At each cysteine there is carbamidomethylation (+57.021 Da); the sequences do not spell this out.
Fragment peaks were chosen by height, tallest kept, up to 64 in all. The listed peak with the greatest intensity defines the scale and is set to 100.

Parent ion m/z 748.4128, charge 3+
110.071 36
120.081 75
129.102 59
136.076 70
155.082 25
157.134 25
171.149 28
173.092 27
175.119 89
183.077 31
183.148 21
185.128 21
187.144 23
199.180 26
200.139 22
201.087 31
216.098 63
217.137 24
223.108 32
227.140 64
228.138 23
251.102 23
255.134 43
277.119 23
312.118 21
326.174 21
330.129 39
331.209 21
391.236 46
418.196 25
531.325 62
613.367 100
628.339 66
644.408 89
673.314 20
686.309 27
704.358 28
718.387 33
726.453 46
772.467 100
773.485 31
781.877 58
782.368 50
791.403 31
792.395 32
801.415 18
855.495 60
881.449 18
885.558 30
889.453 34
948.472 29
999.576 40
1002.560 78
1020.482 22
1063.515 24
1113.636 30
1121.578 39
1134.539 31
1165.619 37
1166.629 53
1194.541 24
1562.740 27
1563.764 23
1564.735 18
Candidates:
- VVKPLDFEAMNNLQLSLGVR 0.90
Chemical formula: C100H167N27O29S
Monoisotopic mass: 2242.2144 Da
Precursor error: +1.0 ppm
Intensity explained: 26%
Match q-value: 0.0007
Protein match: Desmoglein-1 (DSG1, Q03763)
Species: Bos taurus
Residues the ladder does not order: V1-M10, S16-L17, G18-V19
Fragment ions: 120.081 -> Imm-F | 171.149 -> a2 | 175.119 -> y1 | 326.174 -> internal-PLD | 331.209 -> y3 | 391.236 -> b7-18(2+) | 531.325 -> y5 | 644.408 -> y6 | 673.314 -> internal-PLDFEA | 772.467 -> y7 | 791.403 -> b14-18(2+) | 885.558 -> y8 | 1113.636 -> y10
Likely interfering peptide: EAEYFELPELVR (2+, m/z 747.87): 201.087 -> b2 | 330.129 -> b3 | 613.367 -> y5 | 726.453 -> y6 | 855.495 -> y7 | 1002.560 -> y8 | 1165.619 -> y9

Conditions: Sample species: Bos taurus. Conditions of this sample: strain: Holstein; material: rumen epithelium. Digested with trypsin. Instrument: Q Exactive HF; fragmentation: HCD.